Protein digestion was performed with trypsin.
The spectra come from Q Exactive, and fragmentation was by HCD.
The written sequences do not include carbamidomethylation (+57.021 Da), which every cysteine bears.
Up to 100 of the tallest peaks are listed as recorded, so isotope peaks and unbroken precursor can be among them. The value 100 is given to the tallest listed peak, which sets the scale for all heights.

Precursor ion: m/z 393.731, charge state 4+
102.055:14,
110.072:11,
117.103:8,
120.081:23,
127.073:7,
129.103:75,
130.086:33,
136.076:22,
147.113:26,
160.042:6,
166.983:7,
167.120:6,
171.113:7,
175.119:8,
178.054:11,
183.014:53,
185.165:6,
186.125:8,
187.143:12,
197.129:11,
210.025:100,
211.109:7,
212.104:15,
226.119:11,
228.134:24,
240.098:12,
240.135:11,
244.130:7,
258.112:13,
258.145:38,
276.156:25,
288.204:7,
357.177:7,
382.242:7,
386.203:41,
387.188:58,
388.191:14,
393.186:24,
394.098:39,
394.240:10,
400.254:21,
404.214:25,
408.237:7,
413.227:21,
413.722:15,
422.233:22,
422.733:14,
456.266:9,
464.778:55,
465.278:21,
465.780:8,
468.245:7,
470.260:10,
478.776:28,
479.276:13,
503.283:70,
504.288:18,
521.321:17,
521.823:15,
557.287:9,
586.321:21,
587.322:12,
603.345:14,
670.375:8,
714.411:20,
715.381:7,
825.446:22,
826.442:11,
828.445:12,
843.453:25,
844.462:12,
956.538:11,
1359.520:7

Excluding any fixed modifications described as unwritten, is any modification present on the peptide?
No modification to report.

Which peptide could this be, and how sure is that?
KGTLADKEIIVQEK
Assignment confidence: firm

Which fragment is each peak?
y1 at 147.11, y2 at 276.16, y3 at 404.21, y4 at 503.28, b2 at 186.13, b4 at 400.25, b6 at 586.32, b7 at 714.41, b8 at 843.45, b8(2+) at 422.23, b9 at 956.54, b9(2+) at 478.78, y1-H2O at 129.10, y1-NH3 at 130.09, y2-H2O at 258.15, y3-H2O at 386.20, y3-NH3 at 387.19, b4-H2O at 382.24, b8-H2O at 825.45, b8-H2O(2+) at 413.23, b8-NH3(2+) at 413.72, b9-NH3(2+) at 470.26, VQ internal at 228.13, DK internal at 244.13, VQE internal at 357.18, immonium E at 102.06, y3-NH3 M+1 at 388.19, b8(2+) M+1 at 422.73, b9(2+) M+1 at 479.28, y4 M+1 at 504.29, b6 M+1 at 587.32, b8-H2O M+1 at 826.44, b8 M+1 at 844.46

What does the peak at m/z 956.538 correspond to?
At m/z 956.538 the ion is b9, which denotes the first 9 residues (KGTLADKEI), charge 1+.

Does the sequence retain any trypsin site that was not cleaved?
2 altogether: after K1 and K7.

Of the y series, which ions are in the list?
y1, y2, y3 and y4.

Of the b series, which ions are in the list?
b2, b4, b6, b7, b8 and b9.